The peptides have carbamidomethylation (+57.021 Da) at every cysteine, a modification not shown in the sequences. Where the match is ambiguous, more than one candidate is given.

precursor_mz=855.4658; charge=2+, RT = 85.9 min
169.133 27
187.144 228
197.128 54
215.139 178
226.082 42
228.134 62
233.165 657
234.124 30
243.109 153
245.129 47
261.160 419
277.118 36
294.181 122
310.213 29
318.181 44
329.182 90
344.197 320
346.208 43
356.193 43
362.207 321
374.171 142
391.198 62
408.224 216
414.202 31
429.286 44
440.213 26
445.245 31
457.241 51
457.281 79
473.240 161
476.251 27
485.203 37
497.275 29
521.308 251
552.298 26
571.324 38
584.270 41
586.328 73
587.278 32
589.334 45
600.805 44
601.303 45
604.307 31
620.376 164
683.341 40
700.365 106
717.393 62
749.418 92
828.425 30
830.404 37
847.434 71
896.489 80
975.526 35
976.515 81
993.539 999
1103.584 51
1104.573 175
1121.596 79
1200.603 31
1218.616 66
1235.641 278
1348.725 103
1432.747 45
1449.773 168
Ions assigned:
mz,ion
294.181,y2
408.224,y3
521.308,y4
620.376,y5
749.418,y6
896.489,y7
993.539,y8
497.275,y8(2+)
1121.596,y9
1235.641,y10
1348.725,y11
1449.773,y12
261.160,b2
362.207,b3
589.334,b5
717.393,b6
391.198,y3-17
975.526,y8-18
976.515,y8-17
1103.584,y9-18
1104.573,y9-17
552.298,y9-18(2+)
1218.616,y10-17
1432.747,y12-17
344.197,b3-18
457.281,b4-18
571.324,b5-18
700.365,b6-17
233.165,a2
187.144,internal IT-28
197.128,internal IT-18
215.139,internal IT
228.134,internal LN
243.109,internal NQ
245.129,internal PF
277.118,internal FE
329.182,internal TLN
356.193,internal LNQ
374.171,internal PFE
457.241,internal TLNQ
473.240,internal PFEV
Peptide: FITLNQPFEVLNFK
Est. probability: 99%
Not ruled out: none
PTMs: none; Formula: C83H124N18O21; Calculated mass: 1708.9188 Da; Mass error: -1.0 ppm; Explained intensity: 88%; Backbone bonds with an ion: 11 of 13; Order not fixed by the main ion series: F1-I2, F13-K14

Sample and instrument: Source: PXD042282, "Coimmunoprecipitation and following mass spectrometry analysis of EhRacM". This one is from Entamoeba histolytica HM-1:IMSS. Experimental condition: strain: HM-1:IMSS; material: trophozoites; genotype: empty vector (pEhEx-HA mock); treatment: DSP crosslinking; medium: BIS medium; extract: anti-HA co-immunoprecipitation eluate. Protease used: trypsin. Spectra from Orbitrap Fusion Lumos.